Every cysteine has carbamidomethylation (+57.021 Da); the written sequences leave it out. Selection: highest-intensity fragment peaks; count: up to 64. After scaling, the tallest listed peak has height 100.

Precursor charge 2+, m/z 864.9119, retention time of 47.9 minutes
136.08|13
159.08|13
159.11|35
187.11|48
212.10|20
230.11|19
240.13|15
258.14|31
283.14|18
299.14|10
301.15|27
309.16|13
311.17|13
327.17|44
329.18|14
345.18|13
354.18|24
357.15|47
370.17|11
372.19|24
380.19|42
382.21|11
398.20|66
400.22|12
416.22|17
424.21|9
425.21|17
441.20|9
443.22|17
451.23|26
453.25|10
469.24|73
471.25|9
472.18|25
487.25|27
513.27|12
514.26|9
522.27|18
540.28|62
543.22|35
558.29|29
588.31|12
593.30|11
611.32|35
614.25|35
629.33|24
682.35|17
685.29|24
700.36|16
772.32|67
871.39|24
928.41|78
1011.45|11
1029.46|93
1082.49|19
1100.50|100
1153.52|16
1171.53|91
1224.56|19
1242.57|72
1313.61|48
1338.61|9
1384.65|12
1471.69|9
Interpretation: SVASAAAAATGVSAAADHGGS
Confidence: almost certain
Alternative assignments: nothing close
Formula: C69H113N23O29; Theoretical neutral mass: 1727.8075 Da; Matched intensity: 80%; Cleavages seen: 16 of 20; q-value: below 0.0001; Protein: Uncharacterized protein (Esi_0176_0024, D8LGR0); Protein positions: 202-222; Species: Ectocarpus siliculosus; Neutral mass: 1727.809 Da; Order not fixed by the main ion series: S1-V2, H18-S21
Labelled peaks:
* 357.15 = y4
* 472.18 = y5
* 543.22 = y6
* 614.25 = y7
* 685.29 = y8
* 772.32 = y9
* 871.39 = y10
* 928.41 = y11
* 1029.46 = y12
* 1100.50 = y13
* 1171.53 = y14
* 1242.57 = y15
* 1313.61 = y16
* 1384.65 = y17
* 1471.69 = y18
* 187.11 = b2
* 258.14 = b3
* 345.18 = b4
* 416.22 = b5
* 487.25 = b6
* 558.29 = b7
* 629.33 = b8
* 700.36 = b9
* 1011.45 = y12-18
* 1082.49 = y13-18
* 1153.52 = y14-18
* 1224.56 = y15-18
* 240.13 = b3-18
* 327.17 = b4-18
* 398.20 = b5-18
* 469.24 = b6-18
* 540.28 = b7-18
* 611.32 = b8-18
* 682.35 = b9-18
* 159.11 = a2
* 159.08 = int AS
* 212.10 = int ASA-18
* 230.11 = int ASA
* 301.15 = int ASAA
* 329.18 = int VASA

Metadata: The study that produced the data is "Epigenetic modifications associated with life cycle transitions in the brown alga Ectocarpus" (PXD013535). The sample comes from Ectocarpus siliculosus. Sample details: strain: Ec32; material: histones from isolated nuclei; extract: acid-extracted histones, SDS-PAGE gel band, protease digest. Digestion protease: trypsin. Acquired on Q Exactive HF-X with HCD.